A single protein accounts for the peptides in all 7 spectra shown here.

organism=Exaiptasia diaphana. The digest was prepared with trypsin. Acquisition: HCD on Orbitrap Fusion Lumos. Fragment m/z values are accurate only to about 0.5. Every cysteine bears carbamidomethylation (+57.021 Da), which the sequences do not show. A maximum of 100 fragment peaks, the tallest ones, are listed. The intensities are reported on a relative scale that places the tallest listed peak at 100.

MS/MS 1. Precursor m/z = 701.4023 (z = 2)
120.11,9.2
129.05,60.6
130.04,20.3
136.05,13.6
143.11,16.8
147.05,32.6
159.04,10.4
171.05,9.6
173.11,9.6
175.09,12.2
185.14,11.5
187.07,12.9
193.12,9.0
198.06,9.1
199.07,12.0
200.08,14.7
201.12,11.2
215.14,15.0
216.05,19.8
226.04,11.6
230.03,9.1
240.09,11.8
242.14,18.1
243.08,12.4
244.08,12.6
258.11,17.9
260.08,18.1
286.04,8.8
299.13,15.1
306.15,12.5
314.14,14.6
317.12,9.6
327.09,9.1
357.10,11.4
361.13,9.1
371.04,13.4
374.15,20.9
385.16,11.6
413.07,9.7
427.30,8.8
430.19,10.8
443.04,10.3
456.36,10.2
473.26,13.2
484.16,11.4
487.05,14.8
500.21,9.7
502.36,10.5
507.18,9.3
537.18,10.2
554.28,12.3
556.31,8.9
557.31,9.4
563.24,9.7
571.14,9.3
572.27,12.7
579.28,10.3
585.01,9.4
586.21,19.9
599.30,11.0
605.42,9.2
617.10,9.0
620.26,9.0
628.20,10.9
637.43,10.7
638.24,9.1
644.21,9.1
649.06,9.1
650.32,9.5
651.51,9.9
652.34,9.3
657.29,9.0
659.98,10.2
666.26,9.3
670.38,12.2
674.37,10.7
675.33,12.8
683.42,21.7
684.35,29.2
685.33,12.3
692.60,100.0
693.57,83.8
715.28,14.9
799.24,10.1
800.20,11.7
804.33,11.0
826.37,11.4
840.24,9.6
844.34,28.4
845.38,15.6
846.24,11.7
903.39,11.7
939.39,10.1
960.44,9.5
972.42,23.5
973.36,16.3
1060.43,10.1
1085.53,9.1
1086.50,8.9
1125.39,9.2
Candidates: {"QSTLKEEIVNLK": "99%"}
Peak assignments: y1-H2O+ at 129.05; y1+ at 147.05; b2-H2O+ at 198.06; b2+ at 216.05; y2+ at 260.08; b3+ at 317.12; y3-NH3+ at 357.10; y3+ at 374.15; b4-NH3+ at 413.07; b4+ at 430.19; y4+ at 473.26; y5+ at 586.21; y11++ at 637.43; parent-H2O++ at 692.60; y6+ at 715.28; b7-NH3+ at 799.24; y7-H2O+ at 826.37; y7+ at 844.34; y7+ isotope at 845.38; y8+ at 972.42; y8+ isotope at 973.36; y9+ at 1085.53

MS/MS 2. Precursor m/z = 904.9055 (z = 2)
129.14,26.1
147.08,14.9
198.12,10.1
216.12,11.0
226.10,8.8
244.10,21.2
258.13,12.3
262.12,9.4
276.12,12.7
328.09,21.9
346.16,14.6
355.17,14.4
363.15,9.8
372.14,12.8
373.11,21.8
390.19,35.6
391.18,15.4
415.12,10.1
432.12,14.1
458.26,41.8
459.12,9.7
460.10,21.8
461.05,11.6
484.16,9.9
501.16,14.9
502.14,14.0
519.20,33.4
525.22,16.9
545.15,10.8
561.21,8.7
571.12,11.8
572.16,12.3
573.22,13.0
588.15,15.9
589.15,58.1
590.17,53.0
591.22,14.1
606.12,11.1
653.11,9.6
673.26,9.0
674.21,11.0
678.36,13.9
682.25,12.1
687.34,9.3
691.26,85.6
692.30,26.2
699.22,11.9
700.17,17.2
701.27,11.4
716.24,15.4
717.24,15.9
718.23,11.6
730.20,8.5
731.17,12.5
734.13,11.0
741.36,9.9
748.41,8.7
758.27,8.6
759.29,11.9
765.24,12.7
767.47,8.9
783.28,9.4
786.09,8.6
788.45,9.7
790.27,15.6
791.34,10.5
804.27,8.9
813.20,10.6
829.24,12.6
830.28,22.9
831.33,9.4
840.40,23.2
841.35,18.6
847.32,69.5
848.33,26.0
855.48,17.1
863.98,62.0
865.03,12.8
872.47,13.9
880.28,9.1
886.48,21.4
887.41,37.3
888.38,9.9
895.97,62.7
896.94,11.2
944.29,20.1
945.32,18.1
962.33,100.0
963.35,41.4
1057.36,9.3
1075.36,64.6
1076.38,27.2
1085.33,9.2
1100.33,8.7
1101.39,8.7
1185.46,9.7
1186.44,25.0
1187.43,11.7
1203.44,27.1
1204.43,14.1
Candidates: {"QSM[+15.9949]NEQIDGVTAENEK": "99%"}
Peak assignments: y1+ at 147.08; b2+ at 216.12; y2+ at 276.12; b3+ at 363.15; y3-H2O+ at 372.14; y3-NH3+ at 373.11; y3+ at 390.19; b4-NH3+ at 460.10; y4-H2O+ at 501.16; y4+ at 519.20; y5-H2O+ at 572.16; y5-NH3+ at 573.22; b5-H2O+ at 588.15; b5-NH3+ at 589.15; b5+ at 606.12; y6-H2O+ at 673.26; y6-NH3+ at 674.21; y6+ at 691.26; y6+ isotope at 692.30; b6-H2O+ at 716.24; b6-NH3+ at 717.24; b6+ at 734.13; y7+ at 790.27; b7-H2O+ at 829.24; b7-NH3+ or y8-NH3+ at 830.28; y8+ or b7+ at 847.32; parent-H2O++ at 895.97; b8-H2O+ at 944.29; y9+ at 962.33; y9+ isotope at 963.35; y10+ at 1075.36; y10+ isotope at 1076.38; y11-H2O+ at 1185.46; y11-NH3+ at 1186.44; y11-NH3+ isotope at 1187.43; y11+ at 1203.44; y11+ isotope at 1204.43

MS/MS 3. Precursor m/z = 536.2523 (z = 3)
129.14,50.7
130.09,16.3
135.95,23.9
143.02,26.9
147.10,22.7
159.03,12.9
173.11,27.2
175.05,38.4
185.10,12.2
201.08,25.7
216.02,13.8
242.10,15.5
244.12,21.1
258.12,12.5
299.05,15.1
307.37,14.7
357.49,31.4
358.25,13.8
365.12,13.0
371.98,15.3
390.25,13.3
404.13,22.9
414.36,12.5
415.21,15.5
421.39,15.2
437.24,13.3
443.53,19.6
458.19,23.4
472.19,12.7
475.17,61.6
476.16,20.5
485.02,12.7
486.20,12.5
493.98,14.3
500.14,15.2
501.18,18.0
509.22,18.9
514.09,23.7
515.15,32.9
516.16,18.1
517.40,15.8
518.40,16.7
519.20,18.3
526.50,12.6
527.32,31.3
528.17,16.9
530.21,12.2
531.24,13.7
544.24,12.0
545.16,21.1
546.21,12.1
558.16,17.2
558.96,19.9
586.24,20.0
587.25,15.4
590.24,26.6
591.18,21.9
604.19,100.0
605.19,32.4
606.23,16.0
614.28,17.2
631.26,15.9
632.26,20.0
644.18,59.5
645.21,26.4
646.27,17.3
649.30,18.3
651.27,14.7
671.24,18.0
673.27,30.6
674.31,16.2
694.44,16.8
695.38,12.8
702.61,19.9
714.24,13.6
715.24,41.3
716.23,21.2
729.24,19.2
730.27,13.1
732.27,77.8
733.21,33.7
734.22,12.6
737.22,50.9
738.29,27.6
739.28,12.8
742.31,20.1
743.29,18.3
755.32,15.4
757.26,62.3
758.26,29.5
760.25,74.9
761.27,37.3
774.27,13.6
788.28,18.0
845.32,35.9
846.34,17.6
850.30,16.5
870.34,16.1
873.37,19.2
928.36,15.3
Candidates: {"ERDDQLLM[+15.9949]AENEK": "99%"}
Peak assignments: y1-H2O+ at 129.14; y1+ at 147.10; a2+ or y2-H2O+ at 258.12; y3+ at 390.25; b8++ at 509.22; y4+ at 519.20; y5+ at 590.24; y10++ at 604.19; b5+ at 644.18; b5+ isotope at 645.21; y6+ at 737.22; y6+ isotope at 738.29; b6+ at 757.26; b6+ isotope at 758.26; y7+ at 850.30; b7+ at 870.34

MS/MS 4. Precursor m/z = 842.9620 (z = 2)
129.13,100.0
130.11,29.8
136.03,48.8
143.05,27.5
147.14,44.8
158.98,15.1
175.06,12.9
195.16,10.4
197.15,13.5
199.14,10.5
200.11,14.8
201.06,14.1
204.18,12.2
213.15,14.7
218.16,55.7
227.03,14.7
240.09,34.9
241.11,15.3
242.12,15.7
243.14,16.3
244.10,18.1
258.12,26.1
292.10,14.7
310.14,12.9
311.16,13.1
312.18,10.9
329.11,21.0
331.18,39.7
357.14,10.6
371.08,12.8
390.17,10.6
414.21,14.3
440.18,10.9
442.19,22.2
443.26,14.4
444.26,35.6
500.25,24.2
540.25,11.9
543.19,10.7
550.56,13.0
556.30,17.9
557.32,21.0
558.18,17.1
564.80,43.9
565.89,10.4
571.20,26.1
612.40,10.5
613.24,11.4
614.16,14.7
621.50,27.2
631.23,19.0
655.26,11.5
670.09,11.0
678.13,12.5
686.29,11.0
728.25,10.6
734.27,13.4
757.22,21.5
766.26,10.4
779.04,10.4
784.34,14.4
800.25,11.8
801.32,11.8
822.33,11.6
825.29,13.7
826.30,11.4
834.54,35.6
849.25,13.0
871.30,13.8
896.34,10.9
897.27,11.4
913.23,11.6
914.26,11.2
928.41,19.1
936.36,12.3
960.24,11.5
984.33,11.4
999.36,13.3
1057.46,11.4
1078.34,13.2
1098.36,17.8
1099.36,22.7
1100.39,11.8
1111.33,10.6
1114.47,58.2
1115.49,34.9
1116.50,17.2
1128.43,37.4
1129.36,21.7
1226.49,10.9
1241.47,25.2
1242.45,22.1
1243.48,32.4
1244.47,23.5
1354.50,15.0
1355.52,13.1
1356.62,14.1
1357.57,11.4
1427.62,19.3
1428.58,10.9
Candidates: {"KEALEGENQELLLAK": "99%"}
Peak assignments: y1-H2O+ at 129.13; y1+ at 147.14; y2-H2O+ at 200.11; y2+ at 218.16; b2-H2O+ at 240.09; b2+ at 258.12; b3-H2O+ at 311.16; b3+ at 329.11; y3+ at 331.18; a4+ at 414.21; b4+ at 442.19; y4+ at 444.26; a5+ at 543.19; y5+ at 557.32; b10++ at 564.80; b5+ at 571.20; y6+ at 686.29; b7+ at 757.22; y14++ at 779.04; b8+ at 871.30; y8+ at 928.41; b9+ at 999.36; y9+ at 1057.46; y10+ at 1114.47; y10+ isotope at 1115.49; b10+ at 1128.43; b10+ isotope at 1129.36; b11+ at 1241.47; b11+ isotope at 1242.45; y11+ at 1243.48; y11+ isotope at 1244.47; y12+ at 1356.62; y12+ isotope at 1357.57; y13+ at 1427.62; y13+ isotope at 1428.58

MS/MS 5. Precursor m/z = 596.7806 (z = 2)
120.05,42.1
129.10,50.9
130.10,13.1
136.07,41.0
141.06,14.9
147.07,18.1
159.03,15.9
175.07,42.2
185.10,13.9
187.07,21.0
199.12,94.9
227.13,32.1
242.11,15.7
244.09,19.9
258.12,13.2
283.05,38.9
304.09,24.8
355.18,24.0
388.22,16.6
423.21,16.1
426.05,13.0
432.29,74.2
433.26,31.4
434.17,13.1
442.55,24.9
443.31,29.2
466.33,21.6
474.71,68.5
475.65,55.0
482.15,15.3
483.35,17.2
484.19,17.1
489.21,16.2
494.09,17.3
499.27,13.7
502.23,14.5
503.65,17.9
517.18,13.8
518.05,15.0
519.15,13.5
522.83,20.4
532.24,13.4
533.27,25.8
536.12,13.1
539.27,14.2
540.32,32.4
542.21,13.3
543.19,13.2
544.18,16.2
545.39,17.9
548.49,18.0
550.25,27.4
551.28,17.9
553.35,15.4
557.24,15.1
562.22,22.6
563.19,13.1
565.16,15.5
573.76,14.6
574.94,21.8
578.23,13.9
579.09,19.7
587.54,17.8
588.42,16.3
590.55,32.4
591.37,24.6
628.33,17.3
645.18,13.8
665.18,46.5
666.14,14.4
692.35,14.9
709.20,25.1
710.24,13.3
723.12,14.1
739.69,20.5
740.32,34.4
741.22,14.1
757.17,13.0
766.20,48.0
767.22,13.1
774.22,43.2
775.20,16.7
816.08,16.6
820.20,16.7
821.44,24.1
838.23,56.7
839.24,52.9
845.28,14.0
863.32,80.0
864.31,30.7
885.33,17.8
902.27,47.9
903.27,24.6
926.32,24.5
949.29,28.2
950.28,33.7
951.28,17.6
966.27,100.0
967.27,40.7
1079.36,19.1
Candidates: {"LLQEM[+15.9949]EEER": "99%"}
Peak assignments: y1+ at 175.07; a2+ at 199.12; b2+ at 227.13; y2+ at 304.09; b3+ at 355.18; y8++ at 540.32; y4-H2O+ at 544.18; y4+ at 562.22; y5+ at 709.20; y5+ isotope at 710.24; y6+ at 838.23; y7-NH3+ at 949.29; y7+ at 966.27; y7+ isotope at 967.27; y8+ at 1079.36

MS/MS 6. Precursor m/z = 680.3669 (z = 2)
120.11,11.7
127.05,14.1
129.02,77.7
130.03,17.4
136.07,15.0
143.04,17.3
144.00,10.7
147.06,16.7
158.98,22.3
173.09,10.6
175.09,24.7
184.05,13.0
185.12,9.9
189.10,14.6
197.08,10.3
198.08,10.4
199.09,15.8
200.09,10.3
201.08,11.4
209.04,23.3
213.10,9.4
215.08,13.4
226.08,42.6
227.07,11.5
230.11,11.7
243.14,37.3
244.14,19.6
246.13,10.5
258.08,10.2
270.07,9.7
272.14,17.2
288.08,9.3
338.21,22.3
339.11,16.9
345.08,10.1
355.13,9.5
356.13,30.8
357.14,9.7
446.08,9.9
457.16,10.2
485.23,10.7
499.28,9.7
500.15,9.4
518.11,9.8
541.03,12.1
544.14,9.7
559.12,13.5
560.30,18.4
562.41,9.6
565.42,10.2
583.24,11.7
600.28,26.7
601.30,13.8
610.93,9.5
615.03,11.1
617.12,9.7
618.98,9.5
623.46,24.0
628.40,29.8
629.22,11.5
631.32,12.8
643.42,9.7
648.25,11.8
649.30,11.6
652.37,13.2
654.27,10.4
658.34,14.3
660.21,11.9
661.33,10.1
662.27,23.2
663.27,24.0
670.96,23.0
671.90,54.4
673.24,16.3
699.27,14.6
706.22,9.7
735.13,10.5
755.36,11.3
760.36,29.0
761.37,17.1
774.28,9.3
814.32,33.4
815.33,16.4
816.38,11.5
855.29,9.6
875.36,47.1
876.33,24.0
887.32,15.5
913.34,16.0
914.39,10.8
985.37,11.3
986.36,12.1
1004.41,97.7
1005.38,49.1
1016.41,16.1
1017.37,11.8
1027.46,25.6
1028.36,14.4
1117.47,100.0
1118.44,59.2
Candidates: {"NKLEDSLNTVAR": "99%"}
Peak assignments: y1+ at 175.09; a2+ at 215.08; b2-NH3+ at 226.08; b2+ at 243.14; y2+ at 246.13; b3-H2O+ at 338.21; y3+ at 345.08; b3+ at 356.13; b3+ isotope at 357.14; y4+ at 446.08; a4+ at 457.16; b4+ at 485.23; y5+ at 560.30; b5-NH3+ at 583.24; b5+ at 600.28; b5+ isotope at 601.30; y11++ at 623.46; y6+ at 673.24; y7+ at 760.36; y7+ isotope at 761.37; y8+ at 875.36; y8+ isotope at 876.33; y9+ at 1004.41; y9+ isotope at 1005.38; y10+ at 1117.47; y10+ isotope at 1118.44

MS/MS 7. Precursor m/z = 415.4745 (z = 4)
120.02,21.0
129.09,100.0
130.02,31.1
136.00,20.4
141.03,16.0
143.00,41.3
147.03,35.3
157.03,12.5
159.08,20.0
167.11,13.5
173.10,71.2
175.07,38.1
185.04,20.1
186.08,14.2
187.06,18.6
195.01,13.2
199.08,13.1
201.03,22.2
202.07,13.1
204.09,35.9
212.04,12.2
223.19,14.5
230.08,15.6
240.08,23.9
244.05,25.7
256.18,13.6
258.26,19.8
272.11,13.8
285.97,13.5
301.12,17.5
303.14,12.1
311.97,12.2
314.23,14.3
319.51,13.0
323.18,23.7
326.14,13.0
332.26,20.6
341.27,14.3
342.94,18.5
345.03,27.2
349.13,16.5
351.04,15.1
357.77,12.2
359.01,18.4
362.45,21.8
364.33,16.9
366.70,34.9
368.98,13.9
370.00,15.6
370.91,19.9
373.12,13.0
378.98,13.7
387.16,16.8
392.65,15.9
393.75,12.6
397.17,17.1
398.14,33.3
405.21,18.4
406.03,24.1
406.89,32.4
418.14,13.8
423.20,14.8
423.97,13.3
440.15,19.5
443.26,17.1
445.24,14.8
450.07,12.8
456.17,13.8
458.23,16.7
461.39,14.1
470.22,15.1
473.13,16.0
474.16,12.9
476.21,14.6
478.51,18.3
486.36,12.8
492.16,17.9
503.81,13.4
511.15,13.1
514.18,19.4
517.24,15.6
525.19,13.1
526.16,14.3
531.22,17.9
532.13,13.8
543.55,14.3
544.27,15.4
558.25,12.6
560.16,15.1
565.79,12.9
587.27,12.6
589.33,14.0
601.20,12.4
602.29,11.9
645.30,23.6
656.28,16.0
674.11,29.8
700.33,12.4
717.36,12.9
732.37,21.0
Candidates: {"EKEAVQQTANDLKGK": "99%"}
Peak assignments: y1-H2O+ at 129.09; y1+ at 147.03; y2+ at 204.09; y3+ at 332.26; y7++ at 373.12; b3+ at 387.16; b7-H2O++ at 398.14; b7++ at 406.89; y4+ at 445.24; y5+ at 560.16

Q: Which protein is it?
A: Rootletin-like coiled-coil domain-containing protein (A0A913X998).